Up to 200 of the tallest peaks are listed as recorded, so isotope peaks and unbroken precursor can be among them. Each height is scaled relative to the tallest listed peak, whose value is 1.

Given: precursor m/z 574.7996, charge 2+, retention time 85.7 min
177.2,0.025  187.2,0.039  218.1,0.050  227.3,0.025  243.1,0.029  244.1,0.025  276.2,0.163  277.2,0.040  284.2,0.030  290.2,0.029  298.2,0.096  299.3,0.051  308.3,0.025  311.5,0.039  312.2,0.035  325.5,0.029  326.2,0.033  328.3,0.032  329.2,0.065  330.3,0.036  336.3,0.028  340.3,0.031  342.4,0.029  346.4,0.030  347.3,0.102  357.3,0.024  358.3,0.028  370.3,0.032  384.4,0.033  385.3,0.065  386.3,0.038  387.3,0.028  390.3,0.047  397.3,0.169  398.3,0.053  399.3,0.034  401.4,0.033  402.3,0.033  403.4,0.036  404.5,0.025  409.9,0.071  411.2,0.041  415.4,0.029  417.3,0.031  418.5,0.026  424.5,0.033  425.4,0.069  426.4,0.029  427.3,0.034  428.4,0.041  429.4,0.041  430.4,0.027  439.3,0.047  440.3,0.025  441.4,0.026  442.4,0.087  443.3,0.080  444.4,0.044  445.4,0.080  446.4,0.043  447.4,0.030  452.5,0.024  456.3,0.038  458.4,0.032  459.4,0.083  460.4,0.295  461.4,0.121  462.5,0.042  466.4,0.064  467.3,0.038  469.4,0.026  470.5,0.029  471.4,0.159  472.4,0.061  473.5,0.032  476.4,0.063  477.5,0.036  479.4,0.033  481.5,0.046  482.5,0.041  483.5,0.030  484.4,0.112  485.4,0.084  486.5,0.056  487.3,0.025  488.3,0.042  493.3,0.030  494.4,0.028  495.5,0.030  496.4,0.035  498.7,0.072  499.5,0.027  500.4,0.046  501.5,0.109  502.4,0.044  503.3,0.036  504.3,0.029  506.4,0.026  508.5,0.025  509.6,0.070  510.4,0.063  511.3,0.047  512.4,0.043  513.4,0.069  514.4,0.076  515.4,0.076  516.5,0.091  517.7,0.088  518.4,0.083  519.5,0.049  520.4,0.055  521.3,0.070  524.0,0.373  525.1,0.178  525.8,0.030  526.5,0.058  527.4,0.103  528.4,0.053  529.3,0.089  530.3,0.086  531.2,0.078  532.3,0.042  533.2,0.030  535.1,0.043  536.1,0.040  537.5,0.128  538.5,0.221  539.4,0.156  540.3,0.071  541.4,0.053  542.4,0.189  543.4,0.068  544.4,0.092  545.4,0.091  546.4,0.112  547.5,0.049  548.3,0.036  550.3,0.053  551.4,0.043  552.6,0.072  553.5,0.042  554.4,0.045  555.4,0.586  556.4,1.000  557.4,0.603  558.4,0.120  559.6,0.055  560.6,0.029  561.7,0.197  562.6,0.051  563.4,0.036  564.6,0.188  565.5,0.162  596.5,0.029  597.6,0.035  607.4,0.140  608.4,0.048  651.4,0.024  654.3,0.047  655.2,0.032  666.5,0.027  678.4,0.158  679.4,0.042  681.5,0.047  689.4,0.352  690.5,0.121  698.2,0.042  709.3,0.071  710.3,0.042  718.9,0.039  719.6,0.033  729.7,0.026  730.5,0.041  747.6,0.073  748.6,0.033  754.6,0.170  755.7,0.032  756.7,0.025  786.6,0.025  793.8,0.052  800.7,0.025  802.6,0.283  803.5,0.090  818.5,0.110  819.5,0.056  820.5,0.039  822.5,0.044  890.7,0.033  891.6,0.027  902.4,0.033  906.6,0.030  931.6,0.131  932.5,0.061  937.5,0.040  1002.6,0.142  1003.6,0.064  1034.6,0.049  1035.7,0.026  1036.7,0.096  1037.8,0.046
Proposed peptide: NKDIAFLEAQ, 99%
Calculated monoisotopic mass: 1147.5873 Da
Cleavages seen: 9 of 9
Protein: Splicing factor 3A subunit 3 (SF3A3, Q12874)
Location: 317-326
Taxon: Homo sapiens
Peak annotations:
ion	m/z
y3+	347.3
b3+	358.3
y4-H2O+	442.4
y4+	460.4
y4+ iso1	461.4
b4+	471.4
b4+ iso1	472.4
b5+	542.4
b5+ iso1	543.4
y5+	607.4
y5+ iso1	608.4
y6+	678.4
y6+ iso1	679.4
b6+	689.4
b6+ iso1	690.5
b7+	802.6
b7+ iso1	803.5
y8+	906.6
b8+	931.6
b8+ iso1	932.5
b9+	1002.6
b9+ iso1	1003.6
y9+	1034.6
y9+ iso1	1035.7

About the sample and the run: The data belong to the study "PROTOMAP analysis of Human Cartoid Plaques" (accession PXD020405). Material from Homo sapiens was analysed. Recorded for this sample: material: carotid atherosclerotic plaque tissue; clinical group: carotid atherosclerosis; method: SDS-PAGE in-gel tryptic digest, label-free LC-MS/MS; fraction: gel band 9. Digested with trypsin. The technique used to fragment the peptides was CID. Fragment masses are of low resolution, good to about 0.5 m/z.